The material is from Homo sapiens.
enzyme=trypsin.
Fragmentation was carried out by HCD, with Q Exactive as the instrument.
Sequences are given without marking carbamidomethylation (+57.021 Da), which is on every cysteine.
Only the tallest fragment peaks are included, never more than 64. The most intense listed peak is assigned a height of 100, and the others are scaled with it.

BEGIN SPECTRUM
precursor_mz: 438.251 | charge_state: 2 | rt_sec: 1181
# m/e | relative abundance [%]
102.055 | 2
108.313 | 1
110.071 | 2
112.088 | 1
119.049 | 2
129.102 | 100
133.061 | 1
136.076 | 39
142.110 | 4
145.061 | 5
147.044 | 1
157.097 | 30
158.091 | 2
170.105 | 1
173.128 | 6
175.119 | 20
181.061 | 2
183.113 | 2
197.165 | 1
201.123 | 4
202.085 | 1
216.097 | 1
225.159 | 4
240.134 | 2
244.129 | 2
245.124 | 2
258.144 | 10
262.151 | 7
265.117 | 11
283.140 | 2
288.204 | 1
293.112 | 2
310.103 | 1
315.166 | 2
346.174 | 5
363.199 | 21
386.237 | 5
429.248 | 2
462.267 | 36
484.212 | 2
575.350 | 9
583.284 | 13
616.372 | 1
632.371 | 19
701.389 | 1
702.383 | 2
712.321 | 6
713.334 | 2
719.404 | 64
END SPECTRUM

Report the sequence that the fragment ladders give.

The precursor ion (m/z 438.251, charge 2+) has a neutral mass of 874.487 Da.

y ions read from the C-terminal end; the starting point is water plus a proton (19.018):
y1 175.119: +156.101 = R
y2 262.151: +87.032 = S
y3 363.199: +101.048 = T
y4 462.267: +99.068 = V
y5 575.350: +113.083 = L/I
y6 632.371: +57.021 = G
y7 719.404: +87.033 = S
Last y -> MH+ (whole peptide): 156.09 = a gap (could be R, or G + V, in either order)

For the b series, read from the N-terminus and start from a proton (1.007):
b ion 157.097: +156.090 = a gap (could be R, or G + V, in either order)
b ion 244.129: +87.032 = S
b ion 701.389: +457.260 = residues not identified by this step
Delta mass, final b ion to full peptide (MH+ minus water): 156.10 = R

Sequence with mass gaps: <gap 156.090>SGLVTSR. Read L as L or I.

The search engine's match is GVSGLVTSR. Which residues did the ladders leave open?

The gap of 156.090 is GV, calculated 156.090.
The whole peptide comes to 874.487 Da, against 874.487 measured.

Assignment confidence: 99%
Assigned peaks: a2 129.102, y7 719.404, y4 462.267, b2 157.097, y3 363.199, y1 175.119, y6 632.371, internal SGL 258.144, y5 575.350, y2 262.151, internal VT-CO 173.128, y3-NH3 346.174, internal SG 145.061, internal VT 201.123, y2-NH3 245.124, internal VT-H2O 183.113, b3 244.129, y1-NH3 158.091, y7-NH3 702.383, internal SGL-H2O 240.134, b4-H2O 283.140, prec-H2O^2 429.248, b8 701.389, immonium R-NH3 112.088